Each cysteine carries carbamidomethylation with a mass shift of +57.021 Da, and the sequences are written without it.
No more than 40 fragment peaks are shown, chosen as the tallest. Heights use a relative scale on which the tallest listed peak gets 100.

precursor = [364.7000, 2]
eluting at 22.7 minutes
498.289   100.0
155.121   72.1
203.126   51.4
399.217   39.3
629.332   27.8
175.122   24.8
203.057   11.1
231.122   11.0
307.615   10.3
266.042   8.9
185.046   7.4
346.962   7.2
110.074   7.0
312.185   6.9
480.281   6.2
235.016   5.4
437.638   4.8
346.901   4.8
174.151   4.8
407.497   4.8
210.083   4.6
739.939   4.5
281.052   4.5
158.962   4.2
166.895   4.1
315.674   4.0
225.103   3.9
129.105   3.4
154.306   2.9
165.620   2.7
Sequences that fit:
1. VMVSHR (tentative)
Matched peaks: 110.074 immonium H | 399.217 y3

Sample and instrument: This sample is of Homo sapiens origin. Fragmented using HCD.